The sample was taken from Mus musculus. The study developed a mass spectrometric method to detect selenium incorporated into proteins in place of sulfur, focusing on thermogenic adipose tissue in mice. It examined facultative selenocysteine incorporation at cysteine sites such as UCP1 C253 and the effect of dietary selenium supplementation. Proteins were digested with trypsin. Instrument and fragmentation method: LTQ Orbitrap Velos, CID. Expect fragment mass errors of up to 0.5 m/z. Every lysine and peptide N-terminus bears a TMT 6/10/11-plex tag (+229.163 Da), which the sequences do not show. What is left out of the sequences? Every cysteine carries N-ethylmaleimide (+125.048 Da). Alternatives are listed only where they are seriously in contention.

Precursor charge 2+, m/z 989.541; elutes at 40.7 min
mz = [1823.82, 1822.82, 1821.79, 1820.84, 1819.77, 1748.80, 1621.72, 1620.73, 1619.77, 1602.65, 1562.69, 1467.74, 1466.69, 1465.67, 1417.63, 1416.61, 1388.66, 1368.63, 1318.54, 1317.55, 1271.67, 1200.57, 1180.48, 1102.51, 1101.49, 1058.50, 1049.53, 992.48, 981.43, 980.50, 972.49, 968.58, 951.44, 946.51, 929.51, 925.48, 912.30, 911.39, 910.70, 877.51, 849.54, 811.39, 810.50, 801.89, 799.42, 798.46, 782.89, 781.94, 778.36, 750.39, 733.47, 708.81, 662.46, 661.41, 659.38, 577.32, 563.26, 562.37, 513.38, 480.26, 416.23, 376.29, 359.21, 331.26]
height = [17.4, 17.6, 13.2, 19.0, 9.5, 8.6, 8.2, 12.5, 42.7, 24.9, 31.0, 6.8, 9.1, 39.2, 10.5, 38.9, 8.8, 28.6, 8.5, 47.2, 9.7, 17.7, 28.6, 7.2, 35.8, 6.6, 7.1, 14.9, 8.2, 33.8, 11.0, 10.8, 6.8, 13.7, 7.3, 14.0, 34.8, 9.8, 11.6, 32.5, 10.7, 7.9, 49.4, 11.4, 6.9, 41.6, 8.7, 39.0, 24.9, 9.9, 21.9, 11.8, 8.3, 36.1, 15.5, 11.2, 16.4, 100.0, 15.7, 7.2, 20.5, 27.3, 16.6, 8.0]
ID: EGPPPAVDGMHVWK (almost certain)
Chemical formula: C85[13C]8H142N20[15N]2O23S
Calculated mass: 1977.0548 Da
Intensity explained: 78%
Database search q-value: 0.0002
Protein: Prenylcysteine oxidase 1 (Pcyox1, Q9CQF9)
Location: 393-406
Species: Mus musculus
Stretches of unproven order: none
Assigned peaks: a(1) 331.26 | b(1) or y(1)-NH3 359.21 | y(1) 376.29 | b(2) 416.23 | b(3) 513.38 | y(2) 562.37 | y(2) 13C 563.26 | b(11)²⁺ 659.38 | y(3) 661.41 | y(3) 13C 662.46 | b(12)²⁺ 708.81 | y(11)²⁺ 733.47 | a(6) 750.39 | b(6) 778.36 | y(12)²⁺ 781.94 | y(4) 798.46 | y(4) 13C 799.42 | y(13)²⁺ 810.50 | b(7) 877.51 | y(5)-H2O 911.39 | y(5) 929.51 | precursor-H2O²⁺ 980.50 | b(8) 992.48 | b(9) 1049.53 | y(7) 1101.49 | y(7) 13C 1102.51 | b(10) 1180.48 | y(8) 1200.57 | y(9) 1271.67 | b(11) 1317.55 | b(11) 13C 1318.54 | y(10) 1368.63 | a(12) 1388.66 | b(12) 1416.61 | b(12) 13C 1417.63 | y(11) 1465.67 | y(11) 13C 1466.69 | y(12) 1562.69 | b(13) 1602.65 | y(13) 1619.77 | y(13) 13C 1620.73